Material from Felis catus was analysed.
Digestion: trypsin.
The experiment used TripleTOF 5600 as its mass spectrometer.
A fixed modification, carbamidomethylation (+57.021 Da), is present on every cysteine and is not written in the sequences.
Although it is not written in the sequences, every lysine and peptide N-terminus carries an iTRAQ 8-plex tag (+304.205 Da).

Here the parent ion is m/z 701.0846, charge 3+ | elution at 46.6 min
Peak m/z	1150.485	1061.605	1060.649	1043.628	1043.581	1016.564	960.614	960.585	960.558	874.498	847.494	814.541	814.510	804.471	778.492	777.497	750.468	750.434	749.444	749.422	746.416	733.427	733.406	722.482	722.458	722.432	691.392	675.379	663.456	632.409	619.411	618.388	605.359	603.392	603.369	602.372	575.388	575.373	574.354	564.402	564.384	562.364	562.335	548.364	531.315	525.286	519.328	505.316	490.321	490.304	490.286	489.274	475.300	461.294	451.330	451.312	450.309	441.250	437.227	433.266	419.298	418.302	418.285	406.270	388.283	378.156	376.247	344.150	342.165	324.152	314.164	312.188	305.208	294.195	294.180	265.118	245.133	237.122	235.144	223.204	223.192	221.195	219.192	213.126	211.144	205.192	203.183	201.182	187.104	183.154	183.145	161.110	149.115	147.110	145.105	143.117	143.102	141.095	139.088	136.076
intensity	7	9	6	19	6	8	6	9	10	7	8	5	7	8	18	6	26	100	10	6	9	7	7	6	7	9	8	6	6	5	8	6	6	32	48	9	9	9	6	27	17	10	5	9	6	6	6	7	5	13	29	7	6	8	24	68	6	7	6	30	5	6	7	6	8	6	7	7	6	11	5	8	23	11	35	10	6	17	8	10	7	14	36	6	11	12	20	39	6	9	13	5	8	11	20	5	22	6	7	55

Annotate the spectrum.
y1 = 451.312, y2 = 564.402, y3 = 663.456, y4 = 778.492, b1 = 433.266, b2 = 490.286, b3 = 603.369, b4 = 750.434, b5 = 847.494, b6 = 960.585, b7 = 1061.605, y7-H2O(2+) = 562.335, b4-NH3 = 733.406, a3 = 575.373, int PIT-H2O = 294.180, int PIT = 312.188, imm(Y) = 136.076, intact tag = 305.208

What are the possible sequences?
* QGIFPITYVDVIK: very strong, 99%

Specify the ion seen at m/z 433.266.
That's b1 at m/z 433.266, in other words the first residue (Q), charge 1+.